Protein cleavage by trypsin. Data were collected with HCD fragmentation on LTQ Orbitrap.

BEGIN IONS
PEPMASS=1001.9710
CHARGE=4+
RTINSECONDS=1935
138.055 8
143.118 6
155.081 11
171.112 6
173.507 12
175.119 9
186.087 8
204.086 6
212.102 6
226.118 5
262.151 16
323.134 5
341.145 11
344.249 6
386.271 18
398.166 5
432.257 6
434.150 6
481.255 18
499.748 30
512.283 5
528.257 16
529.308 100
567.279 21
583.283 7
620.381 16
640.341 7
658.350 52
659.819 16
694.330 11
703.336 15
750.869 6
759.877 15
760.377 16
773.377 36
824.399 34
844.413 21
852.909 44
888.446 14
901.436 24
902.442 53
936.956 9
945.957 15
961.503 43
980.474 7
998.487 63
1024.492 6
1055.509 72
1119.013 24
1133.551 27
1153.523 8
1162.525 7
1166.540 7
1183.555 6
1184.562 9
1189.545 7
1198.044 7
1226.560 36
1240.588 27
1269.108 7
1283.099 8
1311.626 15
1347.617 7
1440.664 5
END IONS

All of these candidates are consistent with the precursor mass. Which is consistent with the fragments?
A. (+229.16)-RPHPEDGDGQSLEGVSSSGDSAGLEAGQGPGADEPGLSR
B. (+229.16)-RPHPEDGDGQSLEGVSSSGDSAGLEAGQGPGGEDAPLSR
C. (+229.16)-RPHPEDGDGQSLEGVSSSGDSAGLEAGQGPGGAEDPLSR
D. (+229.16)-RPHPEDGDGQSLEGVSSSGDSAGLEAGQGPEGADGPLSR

It's A: (+229.16)-RPHPEDGDGQSLEGVSSSGDSAGLEAGQGPGADEPGLSR. b and y ions matched: 34 for A, 32 for B, 31 for C and 31 for D.

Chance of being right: 99%
Peaks accounted for:
y_5: 529.308
y_11: 1055.509
y_10: 998.487
b_15++: 902.442
y_6: 658.350
b_14++: 852.909
b_6: 961.503
y_7: 773.377
b_23++: 1226.560
b_13++: 824.399
y_10++: 499.748
y_13: 1240.588
b_8: 1133.551
b_20++: 1119.013
y_9: 901.436
b_8++: 567.279
y_8: 844.413
b_6++: 481.255
b_1: 386.271
y_2: 262.151
b_3: 620.381
b_12++ 13C: 760.377
y_11++: 528.257
b_10++: 659.819
b_12++: 759.877
y_14: 1311.626
b_16++: 945.957
b_11++: 703.336
GP internal: 155.081
PGAD internal: 341.145
b_11-H2O++: 694.330
b_16-H2O++: 936.956
y_1: 175.119
GQ internal: 186.087
b_24++: 1283.099
b_21-H2O++: 1153.523
b_22-NH3++: 1189.545
y_12-NH3: 1166.540
b_22++: 1198.044
y_6-H2O: 640.341
b_21++: 1162.525
y_12-H2O++: 583.283
y_10-H2O: 980.474
b_25++: 1347.617
b_12-H2O++: 750.869
y_4: 432.257
GPG internal: 212.102
GL-CO internal: 143.118
GL internal: 171.112
y_5-NH3: 512.283
PGA internal: 226.118
y_15: 1440.664